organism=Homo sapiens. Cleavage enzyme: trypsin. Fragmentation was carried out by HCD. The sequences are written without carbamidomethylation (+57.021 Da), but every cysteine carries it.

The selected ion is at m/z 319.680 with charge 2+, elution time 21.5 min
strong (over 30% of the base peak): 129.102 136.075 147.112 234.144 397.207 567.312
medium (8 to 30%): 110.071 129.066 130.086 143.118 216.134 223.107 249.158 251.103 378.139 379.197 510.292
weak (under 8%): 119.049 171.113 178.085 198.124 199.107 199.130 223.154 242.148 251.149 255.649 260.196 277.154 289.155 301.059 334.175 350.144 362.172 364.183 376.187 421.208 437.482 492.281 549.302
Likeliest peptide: AGIYSK
Estimated probability: 90%
Modifications: none | Formula: C29H47N7O9 | Theoretical neutral mass: 637.3435 Da | Backbone bonds with an ion: 5 of 5 | Order not shown by the fragments: none
Assignments: {"147.112": "y1", "234.144": "y2", "397.207": "y3", "510.292": "y4", "255.649": "y4^2+", "567.312": "y5", "129.066": "b2", "242.148": "b3", "129.102": "y1-18", "130.086": "y1-17", "216.134": "y2-18", "379.197": "y3-18", "492.281": "y4-18", "549.302": "y5-18", "143.118": "GI-28 internal", "171.113": "GI internal", "223.107": "YS-28 internal", "249.158": "IY-28 internal", "251.103": "YS internal", "277.154": "IY internal", "334.175": "GIY internal", "364.183": "IYS internal", "421.208": "GIYS internal", "136.075": "imm. Y"}